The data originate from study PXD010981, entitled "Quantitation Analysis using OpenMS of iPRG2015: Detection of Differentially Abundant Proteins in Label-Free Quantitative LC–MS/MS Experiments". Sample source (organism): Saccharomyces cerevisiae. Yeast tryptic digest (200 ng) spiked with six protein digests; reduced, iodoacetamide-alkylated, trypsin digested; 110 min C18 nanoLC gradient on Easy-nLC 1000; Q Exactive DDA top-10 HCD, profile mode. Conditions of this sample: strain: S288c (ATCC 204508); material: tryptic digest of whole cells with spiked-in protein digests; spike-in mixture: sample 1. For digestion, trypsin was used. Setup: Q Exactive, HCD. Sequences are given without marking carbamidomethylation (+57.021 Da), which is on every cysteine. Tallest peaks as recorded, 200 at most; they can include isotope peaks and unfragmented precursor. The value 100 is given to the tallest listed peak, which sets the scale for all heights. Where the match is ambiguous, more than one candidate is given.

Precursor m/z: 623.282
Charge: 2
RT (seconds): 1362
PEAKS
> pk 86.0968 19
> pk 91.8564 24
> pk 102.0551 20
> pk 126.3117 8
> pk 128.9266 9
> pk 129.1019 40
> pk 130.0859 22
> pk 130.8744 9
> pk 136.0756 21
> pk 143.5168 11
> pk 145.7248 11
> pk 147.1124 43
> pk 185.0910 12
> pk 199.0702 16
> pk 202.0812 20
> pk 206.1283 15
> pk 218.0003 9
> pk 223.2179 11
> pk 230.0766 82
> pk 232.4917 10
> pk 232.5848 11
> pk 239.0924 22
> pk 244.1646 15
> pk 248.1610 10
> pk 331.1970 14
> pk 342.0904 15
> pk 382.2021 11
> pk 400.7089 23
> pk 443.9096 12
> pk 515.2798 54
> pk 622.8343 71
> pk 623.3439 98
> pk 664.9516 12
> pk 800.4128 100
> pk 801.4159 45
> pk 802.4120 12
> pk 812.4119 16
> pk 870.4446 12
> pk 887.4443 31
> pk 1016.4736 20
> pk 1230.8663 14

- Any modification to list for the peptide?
  Modifications to report: none.

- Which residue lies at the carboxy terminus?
  It is lysine (K).

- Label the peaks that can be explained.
  800.4128 [y(8)], 230.0766 [b(2)], 515.2798 [y(5)], 801.4159 [y(8) M+1], 147.1124 [y(1)], 129.1019 [y(1)-18], 887.4443 [y(9)], 400.7089 [y(8)^2], 130.0859 [y(1)-17], 202.0812 [a(2)], 102.0551 [immonium E], 342.0904 [b(3)-17], 244.1646 [y(2)], 331.1970 [y(3)], 185.0910 [int SP], 802.4120 [y(8) M+2]

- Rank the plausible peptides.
  NDESPSTPSSPK
ID confidence: 99%

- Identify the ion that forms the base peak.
  The ion y(8) accounts for m/z 800.4128: the last 8 residues (PSTPSSPK), charge 1+.

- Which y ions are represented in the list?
  y1, y2, y3, y5, y8 and y9.